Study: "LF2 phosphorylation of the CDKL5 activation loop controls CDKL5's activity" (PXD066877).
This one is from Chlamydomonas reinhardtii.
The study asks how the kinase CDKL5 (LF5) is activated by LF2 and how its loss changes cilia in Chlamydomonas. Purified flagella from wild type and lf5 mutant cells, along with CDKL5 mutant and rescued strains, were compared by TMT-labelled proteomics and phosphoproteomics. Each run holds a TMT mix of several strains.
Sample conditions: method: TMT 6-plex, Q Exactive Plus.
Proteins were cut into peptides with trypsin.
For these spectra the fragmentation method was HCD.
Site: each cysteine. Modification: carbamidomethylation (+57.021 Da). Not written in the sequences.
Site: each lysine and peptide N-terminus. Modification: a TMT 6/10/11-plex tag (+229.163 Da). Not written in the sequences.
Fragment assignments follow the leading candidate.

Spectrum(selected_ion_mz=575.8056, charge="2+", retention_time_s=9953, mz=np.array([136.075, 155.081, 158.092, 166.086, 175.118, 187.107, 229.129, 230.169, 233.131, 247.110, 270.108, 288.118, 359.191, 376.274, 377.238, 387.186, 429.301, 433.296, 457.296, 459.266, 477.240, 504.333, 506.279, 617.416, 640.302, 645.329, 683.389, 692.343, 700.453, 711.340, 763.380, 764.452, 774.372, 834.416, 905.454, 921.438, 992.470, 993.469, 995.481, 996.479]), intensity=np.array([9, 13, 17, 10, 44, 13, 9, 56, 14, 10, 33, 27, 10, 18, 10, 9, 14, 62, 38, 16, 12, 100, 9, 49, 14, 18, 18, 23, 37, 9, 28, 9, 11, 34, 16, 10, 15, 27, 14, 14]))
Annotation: 158.092 is y(1)-NH3; 175.118 is y(1); 229.129 is y(2)-NH3; 230.169 is whole tag; 377.238 is b(1); 459.266 is y(5); 506.279 is b(2); 645.329 is y(7); 692.343 is b(4); 763.380 is b(5); 774.372 is y(8); 834.416 is b(6); 905.454 is b(7)
Best candidate: FEGEAAAAR (prob. 0.99)
PTMs: only the fixed ones | Formula: C47[13C]4H80N13[15N]O16 | Theoretical neutral mass: 1149.5981 Da | Bonds covered: 7 of 8 | From protein: Cilia- and flagella-associated protein 43 (CHLRE_08g374700v5, A0A2K3DHL8) | Residues: 1293-1301 | Neutral mass: 1149.597 Da